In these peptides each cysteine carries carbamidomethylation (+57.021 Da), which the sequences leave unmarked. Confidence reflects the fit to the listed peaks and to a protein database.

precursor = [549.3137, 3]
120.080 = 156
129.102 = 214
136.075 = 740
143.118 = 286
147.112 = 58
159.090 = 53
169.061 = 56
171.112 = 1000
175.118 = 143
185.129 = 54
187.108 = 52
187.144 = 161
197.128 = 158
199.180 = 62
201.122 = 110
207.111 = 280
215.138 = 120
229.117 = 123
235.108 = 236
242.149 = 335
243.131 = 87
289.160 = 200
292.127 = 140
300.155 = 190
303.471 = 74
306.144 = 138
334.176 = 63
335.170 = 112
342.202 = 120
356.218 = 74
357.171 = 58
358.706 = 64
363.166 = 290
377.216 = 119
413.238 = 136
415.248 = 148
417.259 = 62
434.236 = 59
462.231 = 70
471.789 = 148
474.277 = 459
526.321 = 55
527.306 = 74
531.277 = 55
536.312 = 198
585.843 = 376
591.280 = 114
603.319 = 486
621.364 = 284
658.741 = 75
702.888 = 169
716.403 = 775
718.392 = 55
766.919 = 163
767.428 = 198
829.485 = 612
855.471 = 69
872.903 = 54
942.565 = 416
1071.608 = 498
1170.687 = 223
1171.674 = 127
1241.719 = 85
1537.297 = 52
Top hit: LGAYAVELLLEGKGGR
Confidence: secure, 99%
PTMs: none | Molecular formula: C74H124N20O22 | Precursor error: -0.4 ppm | Explained intensity: 83% | Bond coverage: 14 of 15 | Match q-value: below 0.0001 | From protein: ATP-dependent 6-phosphofructokinase (pfkA, A0ABM5LZW5) | Position in protein: 267-282 | Protein's organism: Bacillus atrophaeus | Order not fixed by the main ion series: none
Fragment ions: 136.075 -> Y immonium | 143.118 -> a2 | 171.112 -> b2 | 175.118 -> y1 | 201.122 -> int(VE-CO) | 207.111 -> int(AY-CO) | 215.138 -> int(EL-CO) | 229.117 -> int(VE) | 235.108 -> int(AY) | 242.149 -> b3 | 243.131 -> int(EL) | 289.160 -> y3 | 292.127 -> int(GAY) | 300.155 -> int(AVE) | 306.144 -> int(AYA) | 334.176 -> int(YAV) | 342.202 -> int(VEL) | 356.218 -> int(ELL) | 358.706 -> y7++ | 363.166 -> int(GAYA) | 413.238 -> int(AVEL) | 415.248 -> y8++ | 417.259 -> y4 | 471.789 -> y9++ | 474.277 -> y5 | 527.306 -> y10-H2O++ | 536.312 -> y10++ | 585.843 -> y11++ | 603.319 -> y6 | 621.364 -> y12++ | 702.888 -> y13++ | 716.403 -> y7 | 766.919 -> y15++ | 767.428 -> y15++ isotope | 829.485 -> y8 | 942.565 -> y9 | 1071.608 -> y10 | 1170.687 -> y11 | 1241.719 -> y12

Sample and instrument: Material from Bacillus atrophaeus ATCC 9372 was analysed. Protease for the digest: trypsin. MS instrument: Q Exactive HF.